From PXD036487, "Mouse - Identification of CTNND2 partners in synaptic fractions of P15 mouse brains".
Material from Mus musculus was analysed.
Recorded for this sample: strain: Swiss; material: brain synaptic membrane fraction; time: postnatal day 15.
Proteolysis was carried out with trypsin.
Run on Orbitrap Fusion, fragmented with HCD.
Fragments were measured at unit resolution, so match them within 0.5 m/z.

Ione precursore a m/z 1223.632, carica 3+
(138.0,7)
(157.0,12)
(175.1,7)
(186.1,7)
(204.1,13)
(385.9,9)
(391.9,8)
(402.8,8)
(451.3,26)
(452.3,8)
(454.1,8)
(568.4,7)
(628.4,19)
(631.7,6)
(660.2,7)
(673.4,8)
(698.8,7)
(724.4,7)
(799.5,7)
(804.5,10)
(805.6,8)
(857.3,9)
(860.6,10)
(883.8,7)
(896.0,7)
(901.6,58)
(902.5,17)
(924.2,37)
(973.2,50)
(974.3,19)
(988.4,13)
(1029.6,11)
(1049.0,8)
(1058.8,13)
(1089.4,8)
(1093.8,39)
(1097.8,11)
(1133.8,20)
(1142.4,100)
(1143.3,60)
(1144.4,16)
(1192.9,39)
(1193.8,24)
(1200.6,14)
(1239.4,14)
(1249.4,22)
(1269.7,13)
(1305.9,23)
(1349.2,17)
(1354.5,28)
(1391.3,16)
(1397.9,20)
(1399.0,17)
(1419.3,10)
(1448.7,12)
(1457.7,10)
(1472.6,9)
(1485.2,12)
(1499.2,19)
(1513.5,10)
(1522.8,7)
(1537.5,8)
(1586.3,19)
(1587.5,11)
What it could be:
1. ALGGSLSSSDSPLLTPLQPGARS(ph)PQAAQPPPPLPGAR - 85%
Molecular formula: C157H259N46O53P
Bonds covered: 16 of 36
Protein's organism: Mus musculus
Measured neutral mass: 3667.874 Da
Order not fixed by the main ion series: A1-S8, S9-D10, L17-Q18, P19-G20, R22-S23, P24-A27, P30-A36
Fragment ions: 157.0 [a_2+ or y_1-H2O+]; 175.1 [y_1+]; 402.8 [y_8++]; 451.3 [y_9++]; 568.4 [b_7-H2O+]; 673.4 [b_8+]; 698.8 [y_14++]; 804.5 [y_8+]; 860.6 [y_16++]; 896.0 [y_17++]; 901.6 [y_9+]; 902.5 [y_9+ 13C]; 924.2 [y_19-H3PO4++ or y_18++]; 973.2 [y_19++]; 1029.6 [y_10+]; 1093.8 [y_21++]; 1142.4 [y_22++]; 1192.9 [y_23++]; 1200.6 [b_25-H3PO4++ or y_24-H3PO4++]; 1249.4 [y_24++]; 1305.9 [y_25++]; 1354.5 [y_26++]; 1397.9 [y_27++]; 1499.2 [y_29++]; 1586.3 [b_33-H3PO4++ or y_31++]